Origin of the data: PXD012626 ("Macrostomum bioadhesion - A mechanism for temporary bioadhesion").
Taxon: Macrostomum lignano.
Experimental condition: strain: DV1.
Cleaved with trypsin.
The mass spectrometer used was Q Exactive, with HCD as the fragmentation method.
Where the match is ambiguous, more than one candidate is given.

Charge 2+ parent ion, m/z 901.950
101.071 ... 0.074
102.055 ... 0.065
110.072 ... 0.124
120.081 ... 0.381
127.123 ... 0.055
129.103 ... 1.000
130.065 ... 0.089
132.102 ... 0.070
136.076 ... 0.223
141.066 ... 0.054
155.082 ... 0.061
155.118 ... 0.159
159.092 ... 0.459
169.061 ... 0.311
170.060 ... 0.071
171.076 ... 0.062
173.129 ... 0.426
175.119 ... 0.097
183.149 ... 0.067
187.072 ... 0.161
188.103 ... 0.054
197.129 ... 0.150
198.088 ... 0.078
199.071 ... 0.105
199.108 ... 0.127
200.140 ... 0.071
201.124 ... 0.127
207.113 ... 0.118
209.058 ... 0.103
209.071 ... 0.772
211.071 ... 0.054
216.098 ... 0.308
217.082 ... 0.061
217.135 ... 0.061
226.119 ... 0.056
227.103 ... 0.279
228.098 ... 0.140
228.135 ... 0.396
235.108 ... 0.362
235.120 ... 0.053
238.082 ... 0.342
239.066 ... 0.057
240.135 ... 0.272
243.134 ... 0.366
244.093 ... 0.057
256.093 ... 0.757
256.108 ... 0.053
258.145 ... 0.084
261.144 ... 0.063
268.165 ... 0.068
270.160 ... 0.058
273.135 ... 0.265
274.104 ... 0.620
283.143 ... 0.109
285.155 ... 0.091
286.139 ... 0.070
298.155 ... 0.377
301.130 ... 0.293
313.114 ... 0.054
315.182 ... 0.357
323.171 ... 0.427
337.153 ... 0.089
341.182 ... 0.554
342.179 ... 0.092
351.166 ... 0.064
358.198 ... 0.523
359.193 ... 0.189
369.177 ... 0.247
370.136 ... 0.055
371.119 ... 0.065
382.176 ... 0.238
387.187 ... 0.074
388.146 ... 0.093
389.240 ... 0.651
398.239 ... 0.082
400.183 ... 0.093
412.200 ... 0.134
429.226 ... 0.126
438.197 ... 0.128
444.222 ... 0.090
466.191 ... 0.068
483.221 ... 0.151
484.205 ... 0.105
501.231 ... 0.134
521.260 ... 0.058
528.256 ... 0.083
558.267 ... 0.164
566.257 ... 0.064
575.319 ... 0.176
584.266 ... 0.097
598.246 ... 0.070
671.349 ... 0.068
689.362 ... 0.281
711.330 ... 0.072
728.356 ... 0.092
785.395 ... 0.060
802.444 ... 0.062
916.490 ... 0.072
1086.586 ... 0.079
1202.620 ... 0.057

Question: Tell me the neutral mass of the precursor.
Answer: Result 1801.885 Da; calc: (m/z − 1.00728) × 2.

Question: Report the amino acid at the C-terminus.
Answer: L/I, that is, leucine or isoleucine.

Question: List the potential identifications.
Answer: EGSINTDGLNINWKEL (confidence 0.99)

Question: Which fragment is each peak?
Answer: 132.102 = y1+; 261.144 = y2+; 389.240 = y3+; 575.319 = y4+; 689.362 = y5+; 802.444 = y6+; 916.490 = y7+; 1086.586 = y9+; 187.072 = b2+; 274.104 = b3+; 387.187 = b4+; 501.231 = b5+; 243.134 = y2-H2O+; 671.349 = y5-H2O+; 169.061 = b2-H2O+; 256.093 = b3-H2O+; 369.177 = b4-H2O+; 483.221 = b5-H2O+; 484.205 = b5-NH3+; 584.266 = b6-H2O+; 102.055 = a1+; 359.193 = a4+; 240.135 = internal-GSI-H2O; 258.145 = internal-GSI; 285.155 = internal-GLN; 286.139 = internal-DGL; 342.179 = internal-NIN; 388.146 = internal-NTDG; 398.239 = internal-GLNI; 400.183 = internal-DGLN; 429.226 = internal-NWK; 444.222 = internal-WKE; 528.256 = internal-NINW; 558.267 = internal-NWKE; 159.092 = W immonium